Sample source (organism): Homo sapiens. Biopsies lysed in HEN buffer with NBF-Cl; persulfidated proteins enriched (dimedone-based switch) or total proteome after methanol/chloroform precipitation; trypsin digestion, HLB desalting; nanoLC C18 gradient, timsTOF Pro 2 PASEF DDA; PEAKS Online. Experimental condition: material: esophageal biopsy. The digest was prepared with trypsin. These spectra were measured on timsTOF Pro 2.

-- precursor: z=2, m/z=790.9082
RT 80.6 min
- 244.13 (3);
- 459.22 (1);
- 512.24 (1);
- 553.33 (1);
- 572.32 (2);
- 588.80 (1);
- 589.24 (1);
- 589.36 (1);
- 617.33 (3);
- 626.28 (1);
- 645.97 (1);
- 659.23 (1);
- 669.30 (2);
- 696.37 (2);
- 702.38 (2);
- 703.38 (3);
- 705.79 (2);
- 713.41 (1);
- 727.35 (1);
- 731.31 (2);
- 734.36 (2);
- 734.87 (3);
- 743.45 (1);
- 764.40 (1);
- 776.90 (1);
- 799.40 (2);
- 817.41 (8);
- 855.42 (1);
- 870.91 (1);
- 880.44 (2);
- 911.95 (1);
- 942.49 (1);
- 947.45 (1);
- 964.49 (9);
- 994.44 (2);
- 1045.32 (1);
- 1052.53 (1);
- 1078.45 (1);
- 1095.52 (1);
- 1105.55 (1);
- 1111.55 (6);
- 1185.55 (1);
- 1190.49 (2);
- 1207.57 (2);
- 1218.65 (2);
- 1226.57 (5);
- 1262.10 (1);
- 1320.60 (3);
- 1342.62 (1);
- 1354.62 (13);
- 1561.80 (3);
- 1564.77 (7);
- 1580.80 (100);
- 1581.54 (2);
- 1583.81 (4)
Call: LLQDFFN[+0.9840]GRDLNK
Estimated confidence: moderate
Alternative assignments: LLQDFFNGR[+0.9840]DLNK - very weak
Localization is not certain.
Protein: Heat shock 70 kDa protein 1A (HSPA1A, P0DMV8)
Measured neutral mass: 1579.802 Da
Ions assigned under the best match:
1580.80 → precursor+
1354.62 → y11+
964.49 → y8+
817.41 → y7+
1111.55 → y9+
1226.57 → y10+
617.33 → b5+
244.13 → y2-NH3+
734.87 → y12++ isotope
669.30 → y11-NH3++
702.38 → y6+
799.40 → y7-H2O+
1207.57 → b10+
734.36 → y12++
947.45 → y8-NH3+
764.40 → b6+